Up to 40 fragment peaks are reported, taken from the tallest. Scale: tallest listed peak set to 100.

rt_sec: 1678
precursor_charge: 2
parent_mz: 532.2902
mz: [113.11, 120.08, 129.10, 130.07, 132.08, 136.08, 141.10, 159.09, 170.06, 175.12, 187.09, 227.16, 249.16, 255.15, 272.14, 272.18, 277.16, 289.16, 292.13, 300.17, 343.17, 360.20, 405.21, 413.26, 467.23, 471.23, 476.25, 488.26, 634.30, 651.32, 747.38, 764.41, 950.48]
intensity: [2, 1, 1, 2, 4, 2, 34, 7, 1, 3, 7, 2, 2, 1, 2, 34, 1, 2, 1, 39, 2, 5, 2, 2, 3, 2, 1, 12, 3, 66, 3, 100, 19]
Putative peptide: IWIYQANR, probability 0.99
Mass error: +4.5 ppm; Matched intensity: 84%; Cleavages seen: 7 of 7; Protein: ABC transporter ATPase (Celly_2606, F0R9S8); Measured neutral mass: 1062.566 Da; Residues the ladder does not order: none
Peak labels: y1+ at 175.12, y2+ at 289.16, y3+ at 360.20, y4+ at 488.26, y5+ at 651.32, y6+ at 764.41, y7+ at 950.48, b2+ at 300.17, b3+ at 413.26, y3-NH3+ at 343.17, y4-NH3+ at 471.23, y5-NH3+ at 634.30, y6-NH3+ at 747.38, y7-NH3++ at 467.23, a2+ at 272.18, int(IY-CO) at 249.16, int(IY) at 277.16, int(YQ) at 292.13, int(IYQ) at 405.21, int(IYQA) at 476.25, immonium Y at 136.08, immonium W at 159.09

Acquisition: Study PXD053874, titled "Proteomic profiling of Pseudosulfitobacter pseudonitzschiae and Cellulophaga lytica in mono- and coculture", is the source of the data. The study's record names Cellulophaga lytica and Pseudosulfitobacter pseudonitzschiae. Conditions of this sample: material: cells from agar colonies; medium: RMAR agar (1.2% agar). Peptides were generated by digestion with trypsin. MS2 spectra: HCD, acquired on Orbitrap Exploris 480.